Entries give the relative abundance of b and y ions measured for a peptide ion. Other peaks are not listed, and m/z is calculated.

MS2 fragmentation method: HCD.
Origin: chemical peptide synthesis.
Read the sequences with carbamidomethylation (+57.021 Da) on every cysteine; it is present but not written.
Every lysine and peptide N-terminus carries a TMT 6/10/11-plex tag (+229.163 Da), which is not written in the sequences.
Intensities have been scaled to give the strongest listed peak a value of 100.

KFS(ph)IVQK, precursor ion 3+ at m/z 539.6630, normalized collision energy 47
294.218/63.0 "b1++"
367.752/41.0 "b2++"
376.276/100.0 "y1"
504.334/73.0 "y2"
587.428/23.0 "b1"
603.403/45.0 "y3"
716.487/8.0 "y4"
734.497/10.0 "b2"

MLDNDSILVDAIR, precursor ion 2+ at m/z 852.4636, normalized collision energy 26
175.119/30.0 "y1"
288.203/3.0 "y2"
359.240/100.0 "y3"
361.211/31.0 "b1"
474.295/19.0 "b2"
589.322/74.0 "b3"
686.420/6.0 "y6"
703.365/5.0 "b4"
799.504/3.0 "y7"
818.392/61.0 "b5"
886.536/58.0 "y8"
905.424/9.0 "b6"
1001.563/5.0 "y9"
1018.508/22.0 "b7"
1115.605/56.0 "y10"
1131.592/12.0 "b8"
1230.632/28.0 "y11"
1343.717/22.0 "y12"
1345.687/54.0 "b10"
1416.724/9.0 "b11"
1529.808/15.0 "b12"

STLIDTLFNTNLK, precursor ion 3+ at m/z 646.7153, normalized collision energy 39
317.202/5.0 "b1"
376.276/100.0 "y1"
418.250/13.0 "b2"
489.360/51.0 "y2"
531.334/75.0 "b3"
603.403/47.0 "y3"
644.418/49.0 "b4"
704.450/29.0 "y4"
759.445/92.0 "b5"
818.493/25.0 "y5"
860.493/89.0 "b6"
965.562/13.0 "y6"
973.577/38.0 "b7"
1120.645/8.0 "b8"

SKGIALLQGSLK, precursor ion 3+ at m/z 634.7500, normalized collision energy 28
376.276/5.0 "y1"
381.240/1.0 "y5++"
422.786/3.0 "b4++"
458.305/7.0 "b5++"
489.360/2.0 "y2"
514.847/15.0 "b6++"
571.389/21.0 "b7++"
576.392/3.0 "y3"
633.413/15.0 "y4"
635.418/100.0 "b8++"
663.929/5.0 "b9++"
707.445/4.0 "b10++"
761.472/8.0 "y5"
763.987/2.0 "b11++"
874.556/7.0 "y6"
1028.687/1.0 "b6"
1141.771/1.0 "b7"

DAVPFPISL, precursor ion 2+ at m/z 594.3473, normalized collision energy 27
132.102/2.0 "y1"
219.134/22.0 "y2"
416.234/2.0 "b2"
429.271/23.0 "y4"
515.303/29.0 "b3"
612.355/2.0 "b4"
673.392/4.0 "y6"
759.424/100.0 "b5"
969.561/14.0 "b7"